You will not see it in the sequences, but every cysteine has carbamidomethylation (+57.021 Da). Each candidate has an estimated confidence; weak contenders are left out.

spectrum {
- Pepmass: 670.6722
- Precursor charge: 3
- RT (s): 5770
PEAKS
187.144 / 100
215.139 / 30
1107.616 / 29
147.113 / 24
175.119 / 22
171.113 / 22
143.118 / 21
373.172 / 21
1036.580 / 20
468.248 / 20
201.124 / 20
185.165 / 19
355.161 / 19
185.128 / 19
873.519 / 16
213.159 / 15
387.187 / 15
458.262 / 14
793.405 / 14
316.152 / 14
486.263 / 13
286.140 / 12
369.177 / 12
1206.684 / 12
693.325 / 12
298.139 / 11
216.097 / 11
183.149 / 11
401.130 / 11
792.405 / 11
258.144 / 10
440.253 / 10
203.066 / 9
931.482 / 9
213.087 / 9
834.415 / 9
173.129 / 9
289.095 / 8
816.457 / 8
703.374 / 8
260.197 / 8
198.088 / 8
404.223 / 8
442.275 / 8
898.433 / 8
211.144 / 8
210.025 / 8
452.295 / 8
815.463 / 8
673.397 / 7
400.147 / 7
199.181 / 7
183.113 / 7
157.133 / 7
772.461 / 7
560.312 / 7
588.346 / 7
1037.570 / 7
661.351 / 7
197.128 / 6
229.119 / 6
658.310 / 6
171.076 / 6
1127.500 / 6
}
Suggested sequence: TLEGDCQVAYTVIREQK
Chance of being right: 0.99
Mods: only the fixed ones
Monoisotopic mass: 2008.9888 Da
Precursor mass error: +3.0 ppm
Intensity explained: 34%
Bonds covered: 9 of 16
Measured neutral mass: 2008.995 Da
Residues the ladder does not order: T1-L2, E3-Q7, R14-Q16
Annotation: 147.113 = y1+; 560.312 = y4+; 673.397 = y5+; 772.461 = y6+; 873.519 = y7+; 1036.580 = y8+; 1107.616 = y9+; 1206.684 = y10+; 898.433 = y15++; 215.139 = b2+; 258.144 = y2-NH3+; 387.187 = y3-NH3+; 197.128 = b2-H2O+; 187.144 = a2+

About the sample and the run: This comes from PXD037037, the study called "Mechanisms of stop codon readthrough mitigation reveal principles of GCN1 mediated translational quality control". Species listed for the study: Caenorhabditis elegans and Homo sapiens. Protein digestion was performed with trypsin. Which instrument and fragmentation? Q Exactive HF and HCD.